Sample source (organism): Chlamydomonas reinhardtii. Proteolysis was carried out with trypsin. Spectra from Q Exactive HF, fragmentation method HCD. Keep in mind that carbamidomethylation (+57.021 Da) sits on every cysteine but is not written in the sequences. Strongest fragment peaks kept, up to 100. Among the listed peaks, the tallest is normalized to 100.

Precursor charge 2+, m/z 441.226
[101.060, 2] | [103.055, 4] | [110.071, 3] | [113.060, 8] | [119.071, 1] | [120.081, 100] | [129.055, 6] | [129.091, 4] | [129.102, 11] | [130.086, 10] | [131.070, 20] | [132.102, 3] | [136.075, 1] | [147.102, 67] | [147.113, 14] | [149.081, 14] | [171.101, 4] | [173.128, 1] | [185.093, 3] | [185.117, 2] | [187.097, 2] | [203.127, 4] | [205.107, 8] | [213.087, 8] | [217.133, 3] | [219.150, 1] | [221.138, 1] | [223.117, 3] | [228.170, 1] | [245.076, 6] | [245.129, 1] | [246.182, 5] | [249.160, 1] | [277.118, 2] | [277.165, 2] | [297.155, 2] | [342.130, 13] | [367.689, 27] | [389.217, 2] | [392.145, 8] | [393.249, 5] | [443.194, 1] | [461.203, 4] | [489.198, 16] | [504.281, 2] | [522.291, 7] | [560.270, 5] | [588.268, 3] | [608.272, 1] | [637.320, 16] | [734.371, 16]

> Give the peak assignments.
y1+ +K 147.113, y2+ +V 246.182, y3+ +F 393.249, y4+ +E 522.291, y5+ +D 637.320, y6+ +P 734.371, y6++ 367.689, b2+ +FP 245.129, b4+ +DE 489.198, y1-H2O+ 129.102, y1-NH3+ 130.086, y2-H2O+ 228.170, y4-H2O+ 504.281, a2+ 217.133, a4+ 461.203, internal PD-CO 185.093, internal PD 213.087, internal DE 245.076, internal EF 277.118, internal PDE 342.130, internal DEF 392.145, internal PDEFV 588.268, immonium F 120.081

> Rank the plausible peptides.
* FPDEFVK (99%)